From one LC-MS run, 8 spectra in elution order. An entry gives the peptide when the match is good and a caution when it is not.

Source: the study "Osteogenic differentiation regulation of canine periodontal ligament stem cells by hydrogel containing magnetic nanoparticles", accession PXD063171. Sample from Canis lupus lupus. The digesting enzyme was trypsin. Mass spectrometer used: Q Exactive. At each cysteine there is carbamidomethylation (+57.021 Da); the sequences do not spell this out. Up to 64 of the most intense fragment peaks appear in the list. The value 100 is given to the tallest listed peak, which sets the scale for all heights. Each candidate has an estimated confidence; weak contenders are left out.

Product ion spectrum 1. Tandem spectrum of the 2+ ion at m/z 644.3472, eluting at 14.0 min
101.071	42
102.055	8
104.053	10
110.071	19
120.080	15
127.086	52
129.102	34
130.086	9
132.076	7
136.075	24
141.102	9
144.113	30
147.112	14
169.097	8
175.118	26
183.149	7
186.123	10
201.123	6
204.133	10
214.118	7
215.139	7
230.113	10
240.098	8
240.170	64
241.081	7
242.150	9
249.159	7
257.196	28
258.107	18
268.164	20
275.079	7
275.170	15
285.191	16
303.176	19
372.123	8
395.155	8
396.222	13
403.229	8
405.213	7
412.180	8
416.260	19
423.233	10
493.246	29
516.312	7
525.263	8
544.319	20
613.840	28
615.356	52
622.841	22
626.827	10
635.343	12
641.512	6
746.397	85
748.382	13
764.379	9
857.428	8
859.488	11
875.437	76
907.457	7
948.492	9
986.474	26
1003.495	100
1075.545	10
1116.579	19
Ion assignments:
ion	m/z
a1	101.071
immonium E	102.055
y1-18	129.102
y1-17	130.086
y1	147.112
y2-18	186.123
y2	204.133
a2	230.113
b2-18	240.098
b2-17	241.081
b2	258.107
y3	275.170
y4	403.229
b3-17	412.180
y5	516.312
b4-17	525.263
precursor-18(2+)	635.343
y7	746.397
y8	859.488
Assignment: QEK(+43.01)LTELQAGK (very likely, 90%)
Precursor mass error: -2.5 ppm | Intensity explained: 26% | Protein match: Glucosidase 2 subunit beta (PRKCSH, A0A8C0NY04) | Observed mass: 1286.680 Da | Order not fixed by the main ion series: Q1-E2, T5-E6

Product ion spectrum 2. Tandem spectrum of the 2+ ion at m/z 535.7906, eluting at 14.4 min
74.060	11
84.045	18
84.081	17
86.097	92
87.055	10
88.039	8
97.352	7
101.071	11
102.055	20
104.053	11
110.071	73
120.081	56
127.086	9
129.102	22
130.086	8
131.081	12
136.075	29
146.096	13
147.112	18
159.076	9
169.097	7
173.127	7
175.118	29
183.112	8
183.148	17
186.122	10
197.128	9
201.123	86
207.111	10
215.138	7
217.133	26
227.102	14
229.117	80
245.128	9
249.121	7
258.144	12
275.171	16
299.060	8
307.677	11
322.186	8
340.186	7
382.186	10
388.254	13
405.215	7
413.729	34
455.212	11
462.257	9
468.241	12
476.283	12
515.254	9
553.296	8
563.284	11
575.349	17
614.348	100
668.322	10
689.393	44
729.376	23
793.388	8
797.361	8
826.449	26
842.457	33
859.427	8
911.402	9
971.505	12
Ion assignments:
ion	m/z
immonium T	74.060
immonium N	87.055
immonium H	110.071
immonium F	120.081
a1	146.096
y1	175.118
a2	217.133
b2	245.128
b3	382.186
y7-17(2+)	405.215
y7(2+)	413.729
y4	476.283
y5	575.349
y6	689.393
y7	826.449
Assignment: (+26.02)-FAHNVVTTR (long shot, 35%); alternatively another sequence or form (likely, 65%)
Observed mass: 1069.567 Da

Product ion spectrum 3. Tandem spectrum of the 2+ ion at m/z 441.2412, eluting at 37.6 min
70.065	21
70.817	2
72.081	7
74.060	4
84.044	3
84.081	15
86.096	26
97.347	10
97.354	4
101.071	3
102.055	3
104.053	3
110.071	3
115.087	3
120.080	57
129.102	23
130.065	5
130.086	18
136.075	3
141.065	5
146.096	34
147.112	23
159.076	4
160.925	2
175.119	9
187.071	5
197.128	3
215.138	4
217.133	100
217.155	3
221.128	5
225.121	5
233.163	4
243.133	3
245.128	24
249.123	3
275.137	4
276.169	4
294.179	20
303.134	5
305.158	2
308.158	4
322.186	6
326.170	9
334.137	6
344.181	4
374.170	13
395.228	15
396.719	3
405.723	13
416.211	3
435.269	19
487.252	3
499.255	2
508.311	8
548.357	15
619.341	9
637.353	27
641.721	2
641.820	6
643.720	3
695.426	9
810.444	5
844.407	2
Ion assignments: nothing assigned
Assignment: not identified
Observed mass: 880.468 Da

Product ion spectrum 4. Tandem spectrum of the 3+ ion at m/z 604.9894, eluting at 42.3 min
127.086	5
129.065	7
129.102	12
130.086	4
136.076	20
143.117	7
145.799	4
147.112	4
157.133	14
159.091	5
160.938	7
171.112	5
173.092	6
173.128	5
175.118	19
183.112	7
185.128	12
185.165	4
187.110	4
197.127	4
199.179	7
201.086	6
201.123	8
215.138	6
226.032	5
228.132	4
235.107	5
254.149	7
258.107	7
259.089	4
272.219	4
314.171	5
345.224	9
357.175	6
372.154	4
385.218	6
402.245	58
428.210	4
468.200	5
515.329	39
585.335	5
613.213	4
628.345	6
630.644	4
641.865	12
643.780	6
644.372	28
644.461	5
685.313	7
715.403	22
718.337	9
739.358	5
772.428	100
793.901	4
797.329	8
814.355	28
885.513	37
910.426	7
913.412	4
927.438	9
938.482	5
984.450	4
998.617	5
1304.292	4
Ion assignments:
ion	m/z
int(GA)	129.065
int(LG-28)	143.117
a2	157.133
int(LG)	171.112
int(AE-28)	173.092
y1	175.118
b2	185.128
int(AE)	201.086
int(LGG)	228.132
int(EQ)	258.107
b3	314.171
y3	345.224
int(NEL)	357.175
y4-17	385.218
y4	402.245
y5	515.329
y6	644.372
b6	685.313
y7	715.403
y8	772.428
b7-17	797.329
b7	814.355
y9	885.513
b8	927.438
Assignment: ALEEQNELLGAELGGLR selected as M+1 (near certain, 99%)
Intensity explained: 66% | Protein match: Nestin (NES, A0A8P0SL16) | Observed mass: 1811.946 Da (M+1 peak) | Order not fixed by the main ion series: A1-L2, E4-N6, G15-L16

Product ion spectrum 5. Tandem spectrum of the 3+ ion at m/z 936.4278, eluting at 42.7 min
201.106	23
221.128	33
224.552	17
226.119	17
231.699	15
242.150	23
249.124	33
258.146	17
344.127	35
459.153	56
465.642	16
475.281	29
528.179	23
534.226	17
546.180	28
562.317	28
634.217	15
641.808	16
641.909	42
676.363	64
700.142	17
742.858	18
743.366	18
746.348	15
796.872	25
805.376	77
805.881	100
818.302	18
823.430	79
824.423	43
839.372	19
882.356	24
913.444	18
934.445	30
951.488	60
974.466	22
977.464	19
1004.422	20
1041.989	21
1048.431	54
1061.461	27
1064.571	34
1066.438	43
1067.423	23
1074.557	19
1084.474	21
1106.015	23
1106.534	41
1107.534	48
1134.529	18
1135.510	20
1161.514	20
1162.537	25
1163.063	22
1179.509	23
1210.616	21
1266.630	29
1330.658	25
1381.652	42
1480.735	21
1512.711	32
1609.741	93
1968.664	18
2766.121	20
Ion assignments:
ion	m/z
a2	221.128
int(LQ)	242.150
b2	249.124
y2-17	258.146
int(PMD)	344.127
int(PMDD)	459.153
y4	475.281
y5	562.317
y6	676.363
y14-17(2+)	796.872
y14(2+)	805.376
y14(2+) M+1	805.881
y7	823.430
b8	882.356
y8-17	934.445
y8	951.488
y9	1064.571
b10-18	1066.438
b10-17	1067.423
b11-18	1179.509
y11	1266.630
y12	1381.652
y13	1512.711
y14	1609.741
Assignment: TFTTNDSDTTIPMDDSLQFNSSLQK selected as M+1 (near certain, 99%)
Intensity explained: 53% | Protein match: Golgi SNAP receptor complex member 2 (GOSR2, A0A8C0MU29) | Observed mass: 2806.262 Da (M+1 peak) | Order not fixed by the main ion series: T1-F2, T3-D8, T9-I11, D15-S16, S22-K25

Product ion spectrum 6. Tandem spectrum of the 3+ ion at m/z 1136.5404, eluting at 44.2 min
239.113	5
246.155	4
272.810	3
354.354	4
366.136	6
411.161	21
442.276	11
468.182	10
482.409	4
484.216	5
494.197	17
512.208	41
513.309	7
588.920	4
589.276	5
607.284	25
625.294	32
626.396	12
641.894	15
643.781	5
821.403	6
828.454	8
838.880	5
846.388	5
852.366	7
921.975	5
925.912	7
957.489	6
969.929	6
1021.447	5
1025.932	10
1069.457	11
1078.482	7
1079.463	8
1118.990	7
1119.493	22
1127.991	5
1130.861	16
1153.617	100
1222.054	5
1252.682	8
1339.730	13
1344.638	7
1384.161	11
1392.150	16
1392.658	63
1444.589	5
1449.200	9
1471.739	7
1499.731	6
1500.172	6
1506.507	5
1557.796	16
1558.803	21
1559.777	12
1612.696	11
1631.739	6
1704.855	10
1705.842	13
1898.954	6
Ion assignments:
ion	m/z
int(TH)	239.113
y2	246.155
b4	411.161
y4	442.276
a5	484.216
b5-18	494.197
b5	512.208
y5	513.309
b6-18	607.284
b6	625.294
y6	626.396
b8	821.403
y8	828.454
b16(2+)	852.366
b17(2+)	925.912
y9	957.489
b19-18(2+)	1025.932
b20-18(2+)	1069.457
b21-18(2+)	1118.990
b21-17(2+)	1119.493
b21(2+)	1127.991
precursor-17(3+)	1130.861
y11	1153.617
y12	1252.682
y13	1339.730
y26(2+)	1392.150
y15	1557.796
y15 M+1	1558.803
y16	1704.855
y18	1898.954
Assignment: (+27.99)-SGTHTLPVEQGDMQGHFSMSVPVESDIAPVAR (likely, 75%); alternatively SGT(+27.99)HTLPVEQGDMQGHFSMSVPVESDIAPVAR (long shot, 5%); alternatively another sequence or form (long shot, 20%)
These differ only in where the modification sits.
Observed mass: 3406.599 Da

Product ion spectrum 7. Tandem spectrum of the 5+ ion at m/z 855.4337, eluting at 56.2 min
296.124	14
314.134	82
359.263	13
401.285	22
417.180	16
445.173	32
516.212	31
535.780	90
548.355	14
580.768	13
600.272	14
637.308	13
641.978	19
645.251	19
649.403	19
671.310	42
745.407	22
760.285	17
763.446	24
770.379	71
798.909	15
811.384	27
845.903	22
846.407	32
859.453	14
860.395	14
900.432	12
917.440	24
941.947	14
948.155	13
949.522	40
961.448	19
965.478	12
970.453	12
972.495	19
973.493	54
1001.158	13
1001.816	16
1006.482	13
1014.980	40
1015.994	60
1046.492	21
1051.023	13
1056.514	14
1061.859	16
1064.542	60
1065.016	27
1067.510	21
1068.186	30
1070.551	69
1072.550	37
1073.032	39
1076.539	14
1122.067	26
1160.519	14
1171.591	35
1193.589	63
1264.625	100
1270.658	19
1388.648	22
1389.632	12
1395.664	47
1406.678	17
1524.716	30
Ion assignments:
ion	m/z
y3	359.263
y10(2+)	535.780
b10(2+)	580.768
b5	600.272
b11(2+)	637.308
b6	671.310
y7	745.407
b7	770.379
b16(2+)	900.432
b8	917.440
b17-18(2+)	941.947
y17(2+)	972.495
y9	973.493
b26(3+)	1001.158
b18-17(2+)	1006.482
b18(2+)	1014.980
y18(2+)	1015.994
b9	1046.492
y10	1070.551
y19(2+)	1072.550
y20(2+)	1122.067
b10	1160.519
y11	1171.591
y12	1270.658
b12	1388.648
Assignment: ADRQEAVFENLDKPGETQVISYEMLHVTPPMSSPDVLK selected as M+2 (very likely, 90%)
Intensity explained: 42% | Protein match: Sulfide:quinone oxidoreductase, mitochondrial (SQOR, A0A8C0RIL1) | Observed mass: 4272.132 Da (M+2 peak) | Order not fixed by the main ion series: A1-E5, K13-E16, T17-Q18, Y22-H26, P30-M31, S32-D35, V36-K38

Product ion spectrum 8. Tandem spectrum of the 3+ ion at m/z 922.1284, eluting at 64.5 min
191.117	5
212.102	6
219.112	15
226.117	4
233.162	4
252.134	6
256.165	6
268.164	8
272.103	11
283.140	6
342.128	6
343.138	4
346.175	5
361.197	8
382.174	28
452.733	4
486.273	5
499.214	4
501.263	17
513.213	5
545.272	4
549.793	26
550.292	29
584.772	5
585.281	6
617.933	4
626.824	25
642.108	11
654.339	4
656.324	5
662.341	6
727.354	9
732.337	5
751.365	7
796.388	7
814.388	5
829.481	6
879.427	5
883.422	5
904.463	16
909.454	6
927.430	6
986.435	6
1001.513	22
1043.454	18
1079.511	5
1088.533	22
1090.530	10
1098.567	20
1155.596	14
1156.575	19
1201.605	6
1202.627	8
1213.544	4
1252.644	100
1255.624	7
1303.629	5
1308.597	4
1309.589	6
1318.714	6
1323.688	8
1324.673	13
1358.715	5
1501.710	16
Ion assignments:
ion	m/z
a2	191.117
b2	219.112
int(APG)	226.117
int(PGP)	252.134
y2	361.197
b3	382.174
y7(2+)	452.733
y8(2+)	501.263
b4	513.213
y9(2+)	549.793
y9(2+) M+1	550.292
y11(2+)	626.824
y12(2+)	662.341
y7	904.463
y8	1001.513
y9	1098.567
y10	1155.596
y11	1252.644
b13-18	1308.597
y12	1323.688
Assignment: FAYMPSISEAAASLAPGPPPFGLEWR selected as M+2 (very likely, 90%)
Intensity explained: 53% | Protein match: Tapasin (TAPBP, Q5TJE4) | Observed mass: 2763.363 Da (M+2 peak) | Order not fixed by the main ion series: F1-A2, P5-L14, P20-E24, W25-R26